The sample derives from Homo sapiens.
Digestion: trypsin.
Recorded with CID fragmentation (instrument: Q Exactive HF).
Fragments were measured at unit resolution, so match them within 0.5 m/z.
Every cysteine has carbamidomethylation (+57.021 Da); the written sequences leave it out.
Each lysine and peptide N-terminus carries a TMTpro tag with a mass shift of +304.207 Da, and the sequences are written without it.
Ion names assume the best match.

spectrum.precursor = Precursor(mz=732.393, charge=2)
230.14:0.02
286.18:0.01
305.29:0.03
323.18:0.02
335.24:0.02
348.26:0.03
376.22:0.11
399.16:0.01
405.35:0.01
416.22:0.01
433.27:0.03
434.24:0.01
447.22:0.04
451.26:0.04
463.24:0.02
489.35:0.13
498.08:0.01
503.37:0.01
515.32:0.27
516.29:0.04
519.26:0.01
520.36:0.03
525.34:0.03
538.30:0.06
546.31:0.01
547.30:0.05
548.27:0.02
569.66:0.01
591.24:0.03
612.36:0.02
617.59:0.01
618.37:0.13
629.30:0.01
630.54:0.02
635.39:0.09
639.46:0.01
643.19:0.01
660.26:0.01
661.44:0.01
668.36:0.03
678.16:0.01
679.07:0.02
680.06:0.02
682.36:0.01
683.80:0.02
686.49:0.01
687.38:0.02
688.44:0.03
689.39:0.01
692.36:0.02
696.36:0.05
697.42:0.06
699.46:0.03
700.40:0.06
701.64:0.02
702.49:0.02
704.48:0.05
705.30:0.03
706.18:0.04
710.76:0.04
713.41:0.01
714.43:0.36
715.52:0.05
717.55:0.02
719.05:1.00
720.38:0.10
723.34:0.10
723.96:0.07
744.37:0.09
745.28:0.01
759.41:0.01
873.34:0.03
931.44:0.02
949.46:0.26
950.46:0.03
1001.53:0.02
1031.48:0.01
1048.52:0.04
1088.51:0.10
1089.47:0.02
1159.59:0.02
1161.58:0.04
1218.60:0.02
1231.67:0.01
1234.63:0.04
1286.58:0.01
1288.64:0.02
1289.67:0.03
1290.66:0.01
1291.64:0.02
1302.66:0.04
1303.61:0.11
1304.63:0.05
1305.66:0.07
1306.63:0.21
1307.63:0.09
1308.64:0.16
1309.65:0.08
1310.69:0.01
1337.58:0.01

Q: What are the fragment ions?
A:
| m/z | ion |
|---|---|
| 515.32 | y5 |
| 744.37 | y8 +GGD |
| 873.34 | y9 +E |
| 1001.53 | y10 +Q |
| 1088.51 | y11 +S |
| 376.22 | b1 +A |
| 591.24 | b3 +SQ |
| 720.38 | b4 +E |
| 949.46 | b7 +GGD |
| 1048.52 | b8 +V |
| 1161.58 | b9 +L |
| 1289.67 | b11 +GA |
| 348.26 | a1 |
| 723.34 | precursor-H2O++ |
| 516.29 | y5 13C |
| 745.28 | y8 13C |
| 950.46 | b7 13C |
| 1089.47 | y11 13C |
| 1290.66 | b11 13C |

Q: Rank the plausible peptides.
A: ASQEGGDVLGAR (high)

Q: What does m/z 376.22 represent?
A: m/z 376.22: b1, the first residue (A), charge 1+.

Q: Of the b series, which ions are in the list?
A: b1, b3, b4, b7, b8, b9 and b11.

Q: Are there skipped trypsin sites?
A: No missed sites.